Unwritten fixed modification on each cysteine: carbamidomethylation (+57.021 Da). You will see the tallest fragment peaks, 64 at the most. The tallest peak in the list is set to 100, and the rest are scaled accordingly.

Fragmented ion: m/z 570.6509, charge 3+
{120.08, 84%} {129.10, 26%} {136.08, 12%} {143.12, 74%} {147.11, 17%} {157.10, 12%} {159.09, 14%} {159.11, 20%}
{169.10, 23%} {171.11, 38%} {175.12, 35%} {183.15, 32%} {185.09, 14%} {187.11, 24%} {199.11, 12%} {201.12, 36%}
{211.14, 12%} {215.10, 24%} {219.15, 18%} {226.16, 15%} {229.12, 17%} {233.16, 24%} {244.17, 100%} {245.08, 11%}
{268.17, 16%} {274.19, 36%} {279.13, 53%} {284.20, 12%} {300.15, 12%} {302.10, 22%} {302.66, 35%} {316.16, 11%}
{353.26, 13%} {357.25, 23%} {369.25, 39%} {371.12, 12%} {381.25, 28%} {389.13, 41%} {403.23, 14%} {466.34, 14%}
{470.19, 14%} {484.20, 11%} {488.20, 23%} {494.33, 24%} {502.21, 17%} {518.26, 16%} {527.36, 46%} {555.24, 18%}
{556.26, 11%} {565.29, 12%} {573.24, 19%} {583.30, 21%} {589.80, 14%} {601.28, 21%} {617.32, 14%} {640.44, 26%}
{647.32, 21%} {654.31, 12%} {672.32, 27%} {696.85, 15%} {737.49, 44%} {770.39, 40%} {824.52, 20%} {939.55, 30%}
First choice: VSGEDIAVDSPIGLLPK 0.99
Chemical formula: C76H128N18O26 | Monoisotopic mass: 1708.9247 Da | Matched intensity: 44% | Bond coverage: 12 of 16 | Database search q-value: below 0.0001 | Order not fixed by the main ion series: V1-S2, G3-D5, G13-L14
Fragment ions:
mz,ion
244.17,y2
527.36,y5
737.49,y7
389.13,SGED internal
369.25,y7++
939.55,y9
381.25,PIGL internal
672.32,b7
129.10,y1-H2O
640.44,y6
187.11,b2
494.33,PIGLL internal
488.20,b5
169.10,b2-H2O
357.25,y3
302.10,GED internal
601.28,b6
159.11,a2
824.52,y8
147.11,y1
268.17,PIG internal
226.16,y2-H2O
470.19,b5-H2O
300.15,DIA internal
654.31,b7-H2O
284.20,IAV internal

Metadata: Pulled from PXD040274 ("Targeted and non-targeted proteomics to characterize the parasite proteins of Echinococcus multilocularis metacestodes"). The sample was taken from Echinococcus multilocularis. Sample conditions: material: metacestode vesicle tissue; method: nanoLC C18, Q Exactive, data-dependent label-free. Digestion of the proteins employed trypsin. Acquired with HCD fragmentation.